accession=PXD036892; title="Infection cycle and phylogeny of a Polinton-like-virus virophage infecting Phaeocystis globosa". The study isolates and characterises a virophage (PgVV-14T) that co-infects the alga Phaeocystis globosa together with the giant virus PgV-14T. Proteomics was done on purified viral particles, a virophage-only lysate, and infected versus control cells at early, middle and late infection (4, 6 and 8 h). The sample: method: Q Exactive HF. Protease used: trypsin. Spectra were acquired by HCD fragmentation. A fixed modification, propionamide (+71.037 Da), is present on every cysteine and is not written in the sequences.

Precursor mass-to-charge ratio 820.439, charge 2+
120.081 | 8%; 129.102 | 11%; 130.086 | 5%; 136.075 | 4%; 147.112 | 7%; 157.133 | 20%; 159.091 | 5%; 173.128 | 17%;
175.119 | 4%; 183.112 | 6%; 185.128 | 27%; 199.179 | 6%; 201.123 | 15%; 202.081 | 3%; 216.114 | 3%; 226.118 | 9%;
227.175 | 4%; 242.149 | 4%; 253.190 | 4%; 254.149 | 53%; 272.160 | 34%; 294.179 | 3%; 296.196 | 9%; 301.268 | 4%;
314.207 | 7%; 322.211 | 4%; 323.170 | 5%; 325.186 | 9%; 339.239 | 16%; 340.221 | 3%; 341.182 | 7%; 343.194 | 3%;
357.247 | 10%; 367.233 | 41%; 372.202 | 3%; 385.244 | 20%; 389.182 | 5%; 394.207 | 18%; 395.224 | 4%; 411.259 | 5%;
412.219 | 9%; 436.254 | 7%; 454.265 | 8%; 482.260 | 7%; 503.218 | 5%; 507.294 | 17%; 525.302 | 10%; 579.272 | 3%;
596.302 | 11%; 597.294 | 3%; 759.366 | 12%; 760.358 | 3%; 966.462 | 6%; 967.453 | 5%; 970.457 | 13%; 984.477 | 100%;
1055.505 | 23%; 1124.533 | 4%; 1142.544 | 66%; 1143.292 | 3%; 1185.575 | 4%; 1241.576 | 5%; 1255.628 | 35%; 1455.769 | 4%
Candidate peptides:
  ALSIISAPQYNSTFK (99%)
Formula: C75H118N18O23
Monoisotopic mass: 1638.8617 Da
Share of listed intensity explained: 76%
From protein: Ycf80 (ycf80, R9ZTZ5)
Protein positions: 276-290
Ions assigned: y1 at 147.112, y2 at 294.179, y3 at 395.224, y4 at 482.260, y5 at 596.302, y6 at 759.366, y8 at 984.477, y9 at 1055.505, y10 at 1142.544, y11 at 1255.628, b2 at 185.128, b3 at 272.160, b4 at 385.244, y1-H2O at 129.102, y1-NH3 at 130.086, y5-NH3 at 579.272, y8-H2O at 966.462, y8-NH3 at 967.453, y10-H2O at 1124.533, b3-H2O at 254.149, b4-H2O at 367.233, a2 at 157.133, a4 at 357.247, internal LS-CO at 173.128, internal LS-H2O at 183.112, internal II-CO at 199.179, internal LS at 201.123, internal NS at 202.081, internal PQ at 226.118, internal II at 227.175, internal LSI-H2O at 296.196, internal LSI at 314.207, internal PQY at 389.182, Imm-F at 120.081, Imm-Y at 136.075